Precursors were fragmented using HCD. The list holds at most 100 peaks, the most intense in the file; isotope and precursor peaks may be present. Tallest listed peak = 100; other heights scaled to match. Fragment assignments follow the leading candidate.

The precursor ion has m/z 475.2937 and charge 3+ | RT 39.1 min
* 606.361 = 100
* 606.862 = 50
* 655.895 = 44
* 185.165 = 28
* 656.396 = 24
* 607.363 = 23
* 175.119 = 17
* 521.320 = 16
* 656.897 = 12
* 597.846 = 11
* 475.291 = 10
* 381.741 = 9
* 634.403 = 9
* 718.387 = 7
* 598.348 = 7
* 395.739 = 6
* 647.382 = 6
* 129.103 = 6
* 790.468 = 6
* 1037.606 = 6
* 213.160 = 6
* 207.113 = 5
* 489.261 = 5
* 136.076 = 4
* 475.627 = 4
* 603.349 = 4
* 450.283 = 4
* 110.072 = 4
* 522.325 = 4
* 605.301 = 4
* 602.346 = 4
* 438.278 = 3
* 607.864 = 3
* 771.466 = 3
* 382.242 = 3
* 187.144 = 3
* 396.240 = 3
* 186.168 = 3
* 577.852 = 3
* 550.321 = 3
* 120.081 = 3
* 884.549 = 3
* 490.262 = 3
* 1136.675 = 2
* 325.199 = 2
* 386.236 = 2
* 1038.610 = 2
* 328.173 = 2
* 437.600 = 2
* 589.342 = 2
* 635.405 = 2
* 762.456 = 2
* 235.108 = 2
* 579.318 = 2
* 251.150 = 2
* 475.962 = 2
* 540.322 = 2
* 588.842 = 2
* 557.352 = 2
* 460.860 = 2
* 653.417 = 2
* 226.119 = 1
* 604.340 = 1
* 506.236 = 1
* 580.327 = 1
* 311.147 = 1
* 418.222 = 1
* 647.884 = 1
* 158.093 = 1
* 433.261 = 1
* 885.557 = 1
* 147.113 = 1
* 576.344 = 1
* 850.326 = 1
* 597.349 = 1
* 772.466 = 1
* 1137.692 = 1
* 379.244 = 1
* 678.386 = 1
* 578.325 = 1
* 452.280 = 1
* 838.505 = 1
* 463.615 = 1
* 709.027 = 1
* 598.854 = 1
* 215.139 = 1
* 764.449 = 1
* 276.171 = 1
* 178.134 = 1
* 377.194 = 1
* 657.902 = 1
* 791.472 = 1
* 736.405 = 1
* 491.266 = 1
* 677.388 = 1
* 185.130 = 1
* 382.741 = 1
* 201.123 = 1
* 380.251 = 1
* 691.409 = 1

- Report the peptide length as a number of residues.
  Length: 12 residues.

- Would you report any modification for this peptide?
  Negative.

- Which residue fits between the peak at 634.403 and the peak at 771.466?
  With a residue mass of 137.059, histidine (H) matches the gap of 137.063.

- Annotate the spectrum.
  - y(1), 175.119
- y(3), 450.283
- y(4), 521.320
- y(5), 634.403
- y(6), 771.466
- y(6)^2+, 386.236
- y(7), 884.549
- y(9)^2+, 577.852
- y(10)^2+, 606.361
- y(11)^2+, 655.895
- y(11)^3+, 437.600
- b(2), 213.160
- b(5), 540.322
- b(6), 653.417
- b(7), 790.468
- b(7)^2+, 395.739
- b(8)^2+, 452.280
- y(1)-NH3, 158.093
- y(3)-NH3, 433.261
- y(10)-NH3^2+, 597.846
- y(11)-NH3^2+, 647.382
- a(2), 185.165
- precursor^3+, 475.291
- LA internal, 185.130
- LH internal, 251.150
- FK internal, 276.171
- GNR internal, 328.173
- immonium H, 110.072
- immonium F, 120.081
- a(2) isotope, 186.168
- b(7)^2+ isotope, 396.240
- precursor^3+ isotope, 475.627
- precursor^3+ 2nd isotope, 475.962
- y(4) isotope, 522.325
- y(10)-NH3^2+ isotope, 598.348
- y(10)-NH3^2+ 2nd isotope, 598.854
- y(10)^2+ isotope, 606.862
- y(10)^2+ 2nd isotope, 607.363
- y(10)^2+ 3rd isotope, 607.864
- y(5) isotope, 635.405
- y(11)-NH3^2+ isotope, 647.884
- y(11)^2+ isotope, 656.396
- y(11)^2+ 2nd isotope, 656.897
- y(6) isotope, 772.466
- b(7) isotope, 791.472
- y(7) isotope, 885.557

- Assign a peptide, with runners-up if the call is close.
  LVGNRLHLAFKR [99%]